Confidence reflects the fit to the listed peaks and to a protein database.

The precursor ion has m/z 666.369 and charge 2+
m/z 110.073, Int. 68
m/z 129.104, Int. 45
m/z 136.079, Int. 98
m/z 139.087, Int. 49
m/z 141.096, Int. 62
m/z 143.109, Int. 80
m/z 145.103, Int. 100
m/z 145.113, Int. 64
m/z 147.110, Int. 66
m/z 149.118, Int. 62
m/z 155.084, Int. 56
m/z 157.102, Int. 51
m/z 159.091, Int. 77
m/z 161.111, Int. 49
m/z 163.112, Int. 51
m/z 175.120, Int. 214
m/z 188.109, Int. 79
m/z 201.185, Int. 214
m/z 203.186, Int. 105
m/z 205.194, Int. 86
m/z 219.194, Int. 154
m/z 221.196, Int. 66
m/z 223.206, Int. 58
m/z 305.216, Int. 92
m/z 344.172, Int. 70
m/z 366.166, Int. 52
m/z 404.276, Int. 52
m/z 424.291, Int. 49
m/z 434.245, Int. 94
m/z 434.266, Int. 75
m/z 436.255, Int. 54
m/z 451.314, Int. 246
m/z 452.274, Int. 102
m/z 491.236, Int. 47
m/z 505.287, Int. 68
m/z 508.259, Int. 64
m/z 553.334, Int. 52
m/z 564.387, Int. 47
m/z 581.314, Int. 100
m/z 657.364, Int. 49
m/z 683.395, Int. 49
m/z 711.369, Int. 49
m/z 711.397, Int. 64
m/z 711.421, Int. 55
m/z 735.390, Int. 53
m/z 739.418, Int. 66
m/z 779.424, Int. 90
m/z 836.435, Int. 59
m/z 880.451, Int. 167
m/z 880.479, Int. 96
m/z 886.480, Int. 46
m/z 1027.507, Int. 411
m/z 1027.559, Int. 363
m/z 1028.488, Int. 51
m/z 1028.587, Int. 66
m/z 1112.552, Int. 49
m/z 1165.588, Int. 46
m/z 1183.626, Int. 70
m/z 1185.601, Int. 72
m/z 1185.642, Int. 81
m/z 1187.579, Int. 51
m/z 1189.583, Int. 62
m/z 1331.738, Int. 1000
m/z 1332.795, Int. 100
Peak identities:
y1: 175.120
y3: 508.259
y6: 779.424
y7: 880.479
b1: 452.274
b2: 553.334
b4: 711.397
y2-NH3: 344.172
y3-NH3: 491.236
a1: 424.291
parent-H2O++: 657.364
Imm-W: 159.091
intact tag: 305.216
ID: (+304.21)-FTGTLFWR
Reliability: secure, 99%
Mods: an iTRAQ 8-plex tag on the N-terminus | Calculated monoisotopic mass: 1330.7341 Da | Intensity explained: 16% | Precursor neutral mass: 1330.723 Da | Residues the ladder does not order: G3-T4, F6-W7

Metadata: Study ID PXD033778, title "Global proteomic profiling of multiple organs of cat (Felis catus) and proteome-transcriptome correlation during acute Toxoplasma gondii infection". The origin of the sample is Felis catus. Sample details: time: 7 days post-infection. Digestion of the proteins employed trypsin. Measured on TripleTOF 5600.